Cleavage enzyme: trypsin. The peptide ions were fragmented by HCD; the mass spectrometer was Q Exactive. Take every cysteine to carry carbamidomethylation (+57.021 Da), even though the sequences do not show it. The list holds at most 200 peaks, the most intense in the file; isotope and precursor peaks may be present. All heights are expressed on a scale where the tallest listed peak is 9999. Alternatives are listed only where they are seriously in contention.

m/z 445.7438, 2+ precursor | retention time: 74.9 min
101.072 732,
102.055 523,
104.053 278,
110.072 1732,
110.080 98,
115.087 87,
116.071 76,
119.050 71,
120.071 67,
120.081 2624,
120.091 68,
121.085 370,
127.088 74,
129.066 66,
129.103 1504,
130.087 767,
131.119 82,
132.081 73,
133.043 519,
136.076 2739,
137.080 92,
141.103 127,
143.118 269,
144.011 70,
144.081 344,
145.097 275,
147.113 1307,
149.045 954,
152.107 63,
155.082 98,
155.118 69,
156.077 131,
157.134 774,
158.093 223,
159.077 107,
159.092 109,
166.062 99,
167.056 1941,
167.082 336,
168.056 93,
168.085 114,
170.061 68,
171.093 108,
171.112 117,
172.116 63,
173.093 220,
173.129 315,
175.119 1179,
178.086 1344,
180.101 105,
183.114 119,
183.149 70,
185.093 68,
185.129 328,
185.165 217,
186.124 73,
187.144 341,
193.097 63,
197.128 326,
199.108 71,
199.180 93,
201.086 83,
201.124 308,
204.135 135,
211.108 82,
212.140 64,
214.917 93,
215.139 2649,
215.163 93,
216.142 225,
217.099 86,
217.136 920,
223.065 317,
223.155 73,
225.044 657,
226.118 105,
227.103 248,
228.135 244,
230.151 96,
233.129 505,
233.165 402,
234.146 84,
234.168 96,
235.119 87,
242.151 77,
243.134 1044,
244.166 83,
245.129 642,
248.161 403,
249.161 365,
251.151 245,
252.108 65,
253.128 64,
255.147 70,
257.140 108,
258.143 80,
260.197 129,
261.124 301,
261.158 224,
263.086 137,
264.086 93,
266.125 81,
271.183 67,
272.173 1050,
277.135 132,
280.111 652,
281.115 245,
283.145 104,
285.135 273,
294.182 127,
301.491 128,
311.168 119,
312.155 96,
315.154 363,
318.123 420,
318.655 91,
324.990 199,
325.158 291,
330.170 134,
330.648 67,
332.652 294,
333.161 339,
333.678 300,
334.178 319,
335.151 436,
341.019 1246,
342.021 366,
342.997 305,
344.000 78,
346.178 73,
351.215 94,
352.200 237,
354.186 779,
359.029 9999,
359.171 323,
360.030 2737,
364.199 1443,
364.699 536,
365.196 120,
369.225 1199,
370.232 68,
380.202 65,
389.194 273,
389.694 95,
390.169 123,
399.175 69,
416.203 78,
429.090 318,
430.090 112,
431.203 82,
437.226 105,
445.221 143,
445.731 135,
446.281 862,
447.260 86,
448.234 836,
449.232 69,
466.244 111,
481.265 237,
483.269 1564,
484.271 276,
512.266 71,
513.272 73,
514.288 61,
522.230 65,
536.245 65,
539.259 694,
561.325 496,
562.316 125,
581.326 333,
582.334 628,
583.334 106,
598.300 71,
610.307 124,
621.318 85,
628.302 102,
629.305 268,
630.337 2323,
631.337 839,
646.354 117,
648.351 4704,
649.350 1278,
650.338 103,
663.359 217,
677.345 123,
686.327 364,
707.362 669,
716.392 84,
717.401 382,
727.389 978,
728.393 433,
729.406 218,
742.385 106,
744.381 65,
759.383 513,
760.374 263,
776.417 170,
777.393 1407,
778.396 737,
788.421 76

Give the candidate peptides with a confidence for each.
LESLICR (0.99)

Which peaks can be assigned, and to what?
- 102.055: imm E
- 133.043: imm C(cam)
- 158.093: y1-NH3
- 175.119: y1
- 215.139: a2
- 216.142: a2 M+1
- 243.134: b2
- 312.155: b3-H2O
- 318.123: y2-NH3
- 330.170: b3
- 335.151: y2
- 431.203: y3-NH3
- 437.226: parent-NH3²⁺
- 448.234: y3
- 630.337: y5-H2O
- 631.337: y5-H2O M+1
- 648.351: y5
- 649.350: y5 M+1
- 759.383: y6-H2O
- 760.374: y6-NH3
- 777.393: y6
- 778.396: y6 M+1

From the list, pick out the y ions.
y1, y2, y3, y5 and y6.

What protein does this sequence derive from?
Nuclear cap-binding protein subunit 1 (NCBP1, Q5ZJZ6, Gallus gallus), residues 33 to 39 (shared; other genes: 2).

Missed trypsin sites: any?
Missed cleavages: none.